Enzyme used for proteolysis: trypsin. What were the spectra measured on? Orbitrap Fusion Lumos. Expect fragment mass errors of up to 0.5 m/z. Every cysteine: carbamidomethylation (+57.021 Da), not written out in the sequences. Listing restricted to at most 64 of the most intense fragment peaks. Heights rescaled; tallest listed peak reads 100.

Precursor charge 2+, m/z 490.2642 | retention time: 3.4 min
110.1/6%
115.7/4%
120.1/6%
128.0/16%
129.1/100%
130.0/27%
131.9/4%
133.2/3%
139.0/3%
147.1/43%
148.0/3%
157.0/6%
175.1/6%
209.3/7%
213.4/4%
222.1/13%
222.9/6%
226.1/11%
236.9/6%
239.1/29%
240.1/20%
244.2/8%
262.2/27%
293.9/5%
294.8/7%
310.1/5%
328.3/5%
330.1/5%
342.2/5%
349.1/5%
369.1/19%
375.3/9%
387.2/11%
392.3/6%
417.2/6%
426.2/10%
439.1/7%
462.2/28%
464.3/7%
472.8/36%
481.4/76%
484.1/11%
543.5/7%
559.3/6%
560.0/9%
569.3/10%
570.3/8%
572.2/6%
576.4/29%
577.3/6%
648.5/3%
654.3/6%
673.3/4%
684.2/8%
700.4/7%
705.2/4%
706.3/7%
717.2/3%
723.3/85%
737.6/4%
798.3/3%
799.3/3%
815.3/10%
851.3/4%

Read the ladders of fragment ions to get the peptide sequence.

The neutral mass calculated from the precursor m/z 490.2642 and charge 2+ is 978.514 Da.

Beginning at water plus a proton (19.018), read the y ions from the C-terminus:
y1 147.1: +128.1 = K/Q
y2 262.2: +115.1 = D
y3 375.3: +113.1 = L/I
y4 462.2: +86.9 = S
y5 576.4: +114.2 = N
y6 723.3: +146.9 = F
Delta mass, final y ion to intact peptide (MH+): 256.2 = a mass that would fit K/Q + K/Q

That gives {256.2}FNSLD(K/Q); these steps do not settle the rest. Mass does not tell L from I, so L stands for either.

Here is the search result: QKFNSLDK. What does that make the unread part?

256.2 = QK (calculated 256.154)
Peptide mass: 978.513 Da (calculated).

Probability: 99%
Identified fragments:
* 120.1 = imm(F)
* 129.1 = y1-H2O
* 147.1 = y1
* 239.1 = b2-H2O
* 244.2 = y2-H2O
* 262.2 = y2
* 375.3 = y3
* 387.2 = b3-NH3
* 426.2 = y7^2
* 462.2 = y4
* 481.4 = precursor-H2O^2
* 559.3 = y5-NH3
* 576.4 = y5
* 700.4 = b6-H2O
* 723.3 = y6